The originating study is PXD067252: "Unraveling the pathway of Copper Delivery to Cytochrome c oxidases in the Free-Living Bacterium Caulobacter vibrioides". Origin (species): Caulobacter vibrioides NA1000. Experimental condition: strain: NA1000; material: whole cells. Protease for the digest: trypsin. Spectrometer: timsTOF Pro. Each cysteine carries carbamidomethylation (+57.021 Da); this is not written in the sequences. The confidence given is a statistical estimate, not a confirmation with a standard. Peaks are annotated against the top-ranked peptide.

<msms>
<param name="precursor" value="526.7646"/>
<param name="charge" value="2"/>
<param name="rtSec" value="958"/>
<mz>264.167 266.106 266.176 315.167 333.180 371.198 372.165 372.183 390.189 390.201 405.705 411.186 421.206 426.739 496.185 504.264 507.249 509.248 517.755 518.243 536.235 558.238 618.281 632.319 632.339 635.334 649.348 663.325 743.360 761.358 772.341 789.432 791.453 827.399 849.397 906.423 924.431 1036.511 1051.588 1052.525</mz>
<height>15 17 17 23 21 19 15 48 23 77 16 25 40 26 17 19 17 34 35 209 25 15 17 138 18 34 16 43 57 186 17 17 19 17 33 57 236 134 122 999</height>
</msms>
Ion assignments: 1052.525 (parent), 924.431 (y8), 761.358 (y7), 632.319 (y6), 390.201 (y4), 743.360 (y7-18), 906.423 (b8), 372.183 (y4-18), 663.325 (b5), 421.206 (b3), 517.755 (parent-18^2), 635.334 (a5), 849.397 (b7), 315.167 (y3-18), 333.180 (y3), 264.167 (a2)
Proposed peptide: KYELEGEGK [almost certain]
Bond coverage: 7 of 8 | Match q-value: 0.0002 | Source protein: Enolase (eno, B8GW68) | Residues: 253-261 | Measured neutral mass: 1051.515 Da | Cleavage: one end was not made by the enzyme